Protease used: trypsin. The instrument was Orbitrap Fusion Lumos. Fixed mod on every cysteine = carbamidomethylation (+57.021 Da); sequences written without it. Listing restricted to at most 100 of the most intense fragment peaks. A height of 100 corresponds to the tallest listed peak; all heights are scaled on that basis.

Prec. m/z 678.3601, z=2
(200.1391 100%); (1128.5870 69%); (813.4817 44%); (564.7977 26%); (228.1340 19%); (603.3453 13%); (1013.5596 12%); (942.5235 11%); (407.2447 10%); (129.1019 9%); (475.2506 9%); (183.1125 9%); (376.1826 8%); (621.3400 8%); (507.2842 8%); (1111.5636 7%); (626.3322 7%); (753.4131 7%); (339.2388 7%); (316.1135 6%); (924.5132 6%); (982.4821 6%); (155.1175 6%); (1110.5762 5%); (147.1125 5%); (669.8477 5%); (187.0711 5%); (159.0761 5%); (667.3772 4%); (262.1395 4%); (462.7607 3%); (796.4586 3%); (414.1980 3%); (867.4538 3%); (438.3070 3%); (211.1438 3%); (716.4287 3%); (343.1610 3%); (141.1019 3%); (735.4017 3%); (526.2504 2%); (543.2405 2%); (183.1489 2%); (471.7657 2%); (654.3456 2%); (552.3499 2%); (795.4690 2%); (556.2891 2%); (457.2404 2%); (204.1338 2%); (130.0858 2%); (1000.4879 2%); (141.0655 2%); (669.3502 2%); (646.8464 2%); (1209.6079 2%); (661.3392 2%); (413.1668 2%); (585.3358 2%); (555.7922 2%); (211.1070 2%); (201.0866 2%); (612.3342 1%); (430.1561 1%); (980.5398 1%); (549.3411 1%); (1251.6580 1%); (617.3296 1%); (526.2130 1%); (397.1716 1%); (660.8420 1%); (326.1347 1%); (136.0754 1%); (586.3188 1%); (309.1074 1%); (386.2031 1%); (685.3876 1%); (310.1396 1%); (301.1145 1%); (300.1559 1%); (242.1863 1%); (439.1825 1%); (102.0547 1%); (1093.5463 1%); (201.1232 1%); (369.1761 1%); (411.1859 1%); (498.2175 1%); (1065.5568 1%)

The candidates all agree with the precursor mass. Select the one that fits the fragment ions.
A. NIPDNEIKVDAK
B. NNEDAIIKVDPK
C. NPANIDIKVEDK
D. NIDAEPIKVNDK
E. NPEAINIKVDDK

Selected: D, NIDAEPIKVNDK.

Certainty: confident, 99%
Peak labels: Imm-E = 102.0547 | y1-H2O = 129.1019 | y1-NH3 = 130.0858 | y1 = 147.1125 | int(DA-CO) = 159.0761 | int(PI-CO) = 183.1489 | int(DA) = 187.0711 | a2 = 200.1391 | int(AE) = 201.0866 | b2-NH3 = 211.1070 | int(PI) = 211.1438 | b2 = 228.1340 | int(IK) = 242.1863 | y2 = 262.1395 | int(IDA) = 300.1559 | int(DAE) = 316.1135 | b3-NH3 = 326.1347 | int(PIK) = 339.2388 | b3 = 343.1610 | y3 = 376.1826 | a4 = 386.2031 | b4-NH3 = 397.1716 | y7 2+ = 407.2447 | int(DAEP) = 413.1668 | b4 = 414.1980 | int(PIKV) = 438.3070 | y4-H2O = 457.2404 | y8-H2O 2+ = 462.7607 | y8 2+ = 471.7657 | y4 = 475.2506 | y9 2+ = 507.2842 | b5-NH3 = 526.2130 | b5 = 543.2405 | int(PIKVN) = 552.3499 | y10-H2O 2+ = 555.7922 | y10-NH3 2+ = 556.2891 | y10 2+ = 564.7977 | y5-H2O = 585.3358 | y5-NH3 = 586.3188 | y5 = 603.3453 | y11-H2O 2+ = 612.3342 | y11 2+ = 621.3400 | int(PIKVND) = 667.3772 | prec-H2O 2+ = 669.3502 | prec-NH3 2+ = 669.8477 | y6 = 716.4287 | y7-H2O = 795.4690 | y7-NH3 = 796.4586 | y7 = 813.4817 | y8-H2O = 924.5132 | y8 = 942.5235 | b9 = 980.5398 | y9 = 1013.5596 | y10-H2O = 1110.5762 | y10-NH3 = 1111.5636 | y10 = 1128.5870 | b11 = 1209.6079